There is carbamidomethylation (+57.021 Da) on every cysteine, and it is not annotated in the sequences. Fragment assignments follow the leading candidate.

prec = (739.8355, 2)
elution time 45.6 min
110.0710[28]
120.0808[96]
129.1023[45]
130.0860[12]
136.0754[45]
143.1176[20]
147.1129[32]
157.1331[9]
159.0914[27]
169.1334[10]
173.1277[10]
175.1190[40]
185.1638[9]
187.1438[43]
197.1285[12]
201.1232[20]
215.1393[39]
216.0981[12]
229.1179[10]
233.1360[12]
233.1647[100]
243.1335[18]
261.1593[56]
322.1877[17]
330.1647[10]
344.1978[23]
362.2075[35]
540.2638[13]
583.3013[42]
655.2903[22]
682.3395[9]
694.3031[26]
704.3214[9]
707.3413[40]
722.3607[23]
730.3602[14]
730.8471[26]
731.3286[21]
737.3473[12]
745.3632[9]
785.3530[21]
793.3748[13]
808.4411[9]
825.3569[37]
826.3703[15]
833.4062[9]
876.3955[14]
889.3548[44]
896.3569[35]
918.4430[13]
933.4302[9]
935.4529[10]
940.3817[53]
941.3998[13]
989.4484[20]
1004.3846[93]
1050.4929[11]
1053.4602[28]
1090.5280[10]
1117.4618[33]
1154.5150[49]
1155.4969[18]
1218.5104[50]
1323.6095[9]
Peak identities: 120.0808 = imm F, 175.1190 = y1, 233.1647 = a2, 261.1593 = b2, 322.1877 = y2, 330.1647 = internal TLD, 344.1978 = b3-H2O, 362.2075 = b3, 540.2638 = y4, 655.2903 = y5, 731.3286 = prec-NH3 2+, 825.3569 = y7-CH4SO, 889.3548 = y7, 940.3817 = y8-CH4SO, 1004.3846 = y8, 1053.4602 = y9-CH4SO, 1117.4618 = y9, 1154.5150 = y10-CH4SO, 1218.5104 = y10
Best match: FLTLDSM(ox)DAM(ox)FR
Conf.: 99%
Modified residues: oxidation on M7 and oxidation on M10
Calculated mass: 1477.6581 Da
Precursor error: -1.1 ppm
Explained intensity: 49%
Cleavages seen: 8 of 11
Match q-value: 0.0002
Neutral mass: 1477.656 Da
Order not shown by the fragments: F1-L2, S6-M7, A9-M10

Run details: This one is from Scophthalmus maximus. The protease here was trypsin. Tandem mass spectra were obtained on Q Exactive HF by means of HCD fragmentation.